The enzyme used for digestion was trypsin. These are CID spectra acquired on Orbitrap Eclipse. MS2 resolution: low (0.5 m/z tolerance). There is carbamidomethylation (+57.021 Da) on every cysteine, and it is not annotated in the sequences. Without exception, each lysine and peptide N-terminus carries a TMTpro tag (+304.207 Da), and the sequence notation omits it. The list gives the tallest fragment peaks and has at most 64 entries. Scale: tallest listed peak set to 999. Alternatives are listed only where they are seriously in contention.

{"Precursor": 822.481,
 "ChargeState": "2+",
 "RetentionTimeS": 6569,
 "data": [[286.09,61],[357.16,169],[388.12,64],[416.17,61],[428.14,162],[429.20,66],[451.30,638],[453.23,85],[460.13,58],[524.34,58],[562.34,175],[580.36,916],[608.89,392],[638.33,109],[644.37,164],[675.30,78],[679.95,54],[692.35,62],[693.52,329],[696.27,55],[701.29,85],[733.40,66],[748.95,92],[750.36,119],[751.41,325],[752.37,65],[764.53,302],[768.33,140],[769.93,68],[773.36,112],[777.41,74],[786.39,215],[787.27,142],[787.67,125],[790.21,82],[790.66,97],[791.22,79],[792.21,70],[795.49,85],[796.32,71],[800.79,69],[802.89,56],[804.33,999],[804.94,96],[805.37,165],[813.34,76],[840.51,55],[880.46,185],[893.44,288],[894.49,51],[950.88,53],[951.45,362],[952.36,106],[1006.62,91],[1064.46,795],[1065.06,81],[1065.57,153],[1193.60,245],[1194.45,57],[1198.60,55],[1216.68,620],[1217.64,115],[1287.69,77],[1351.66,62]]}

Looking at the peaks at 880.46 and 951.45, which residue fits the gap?
Gap of 70.99 observed, consistent with residue mass 71.04 for alanine (A).

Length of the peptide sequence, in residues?
9 residues in total.

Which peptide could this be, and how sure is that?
{"FEVAEALEK": 0.99}

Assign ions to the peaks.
{"451.30": "y1+", "562.34": "y2-H2O+", "580.36": "y2+", "693.52": "y3+", "733.40": "b4-H2O+", "751.41": "b4+", "752.37": "b4+ M+1", "764.53": "y4+", "880.46": "b5+", "893.44": "y5+", "894.49": "y5+ M+1", "951.45": "b6+", "952.36": "b6+ M+1", "1064.46": "b7+", "1193.60": "b8+", "1194.45": "b8+ M+1"}